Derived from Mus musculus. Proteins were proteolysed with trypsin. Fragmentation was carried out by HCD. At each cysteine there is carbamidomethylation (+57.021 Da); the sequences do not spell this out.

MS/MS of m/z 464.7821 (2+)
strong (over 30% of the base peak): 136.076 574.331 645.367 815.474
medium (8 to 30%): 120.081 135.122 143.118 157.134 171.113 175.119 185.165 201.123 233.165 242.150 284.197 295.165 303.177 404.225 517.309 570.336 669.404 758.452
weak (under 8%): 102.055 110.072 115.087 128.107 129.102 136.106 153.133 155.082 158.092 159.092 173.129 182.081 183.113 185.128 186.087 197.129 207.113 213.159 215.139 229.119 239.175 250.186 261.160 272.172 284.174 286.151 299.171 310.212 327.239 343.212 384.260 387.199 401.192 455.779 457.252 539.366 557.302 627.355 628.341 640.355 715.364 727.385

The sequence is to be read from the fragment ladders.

The neutral mass calculated from the precursor m/z 464.7821 and charge 2+ is 927.550 Da.

y series read C-terminus first; origin at water plus a proton (19.018):
y1 175.119: +156.101 = R
y(n) 303.177: +128.058 = perhaps Q, or A + G (order unknown)
y(n) 404.225: +101.048 = T
y(n) 517.309: +113.084 = L/I
y(n) 574.331: +57.022 = G
y(n) 645.367: +71.036 = A
y(n) 758.452: +113.085 = L/I
y(n) 815.474: +57.022 = G
Remainder from the last y ion to MH+: 113.08 = L/I

b ions in order from the N-terminus, measured from a proton (1.007):
b2 171.113: +170.106 = perhaps A + V, or G + L/I (order unknown)
b3 284.197: +113.084 = L/I

What the steps support is LGLAGLT[gap 128.058]R; they leave the rest open. Read L as L or I.

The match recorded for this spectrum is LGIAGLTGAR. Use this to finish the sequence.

128.058 Da is GA, whose residues add up to 128.059.
The whole peptide comes to 927.550 Da, against 927.550 measured.

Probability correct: 0.99
Ion assignments:
m/z 175.12: y1
m/z 303.18: y3
m/z 404.23: y4
m/z 517.31: y5
m/z 574.33: y6
m/z 645.37: y7
m/z 758.45: y8
m/z 815.47: y9
m/z 171.11: b2
m/z 284.20: b3
m/z 158.09: y1-NH3
m/z 286.15: y3-NH3
m/z 387.20: y4-NH3
m/z 557.30: y6-NH3
m/z 627.36: y7-H2O
m/z 628.34: y7-NH3
m/z 143.12: a2
m/z 455.78: parent-H2O++
m/z 157.13: int IA-CO
m/z 185.13: int IA
m/z 197.13: int LT-H2O
m/z 215.14: int LT
m/z 242.15: int GIA
m/z 299.17: int GIAG